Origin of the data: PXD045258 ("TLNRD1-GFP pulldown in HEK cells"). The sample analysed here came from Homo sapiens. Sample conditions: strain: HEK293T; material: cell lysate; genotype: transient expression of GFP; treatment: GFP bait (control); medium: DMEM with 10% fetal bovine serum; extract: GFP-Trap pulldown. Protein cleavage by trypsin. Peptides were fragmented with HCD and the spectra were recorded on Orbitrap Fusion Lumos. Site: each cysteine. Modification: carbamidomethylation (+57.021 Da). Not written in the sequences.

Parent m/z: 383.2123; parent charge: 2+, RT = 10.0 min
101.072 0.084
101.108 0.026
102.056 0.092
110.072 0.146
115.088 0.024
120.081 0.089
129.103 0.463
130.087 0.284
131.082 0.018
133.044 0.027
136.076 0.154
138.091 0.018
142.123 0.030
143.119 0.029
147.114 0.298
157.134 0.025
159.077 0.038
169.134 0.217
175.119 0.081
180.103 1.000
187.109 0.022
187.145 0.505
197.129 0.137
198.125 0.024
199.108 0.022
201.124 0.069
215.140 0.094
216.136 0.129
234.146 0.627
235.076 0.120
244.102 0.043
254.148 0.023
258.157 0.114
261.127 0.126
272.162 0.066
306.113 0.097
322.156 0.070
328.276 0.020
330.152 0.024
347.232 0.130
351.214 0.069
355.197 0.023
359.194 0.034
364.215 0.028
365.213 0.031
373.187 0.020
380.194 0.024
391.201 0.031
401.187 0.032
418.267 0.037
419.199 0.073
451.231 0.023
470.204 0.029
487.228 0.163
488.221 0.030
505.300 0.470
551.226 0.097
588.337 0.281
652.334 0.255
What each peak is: 147.114 = y1 +K; 234.146 = y2 +S; 347.232 = y3 +I; 418.267 = y4 +A; 505.300 = y5 +S; 652.334 = y6 +M(+15.99); 261.127 = b2 +LM(+15.99); 419.199 = b4 +SA; 129.103 = y1-H2O; 130.087 = y1-NH3; 216.136 = y2-H2O; 201.124 = y4-NH3++; 588.337 = y6-CH4SO; 197.129 = b2-CH4SO; 330.152 = b3-H2O; 355.197 = b4-CH4SO; 401.187 = b4-H2O; 391.201 = a4; 351.214 = prec-CH4SO++; 272.162 = internal SAI; 306.113 = internal M(+15.99)SA; 359.194 = internal SAIS; 101.108 = immonium K
Top candidate: LM(+15.99)SAISK (0.99)
Modified residues: oxidation on M2; Elemental formula: C32H60N8O11S; Monoisotopic mass: 764.4102 Da; Precursor error: -0.2 ppm; Protein match: Fatty acid synthase (FASN, P49327); Protein positions: 1872-1878; Species: Homo sapiens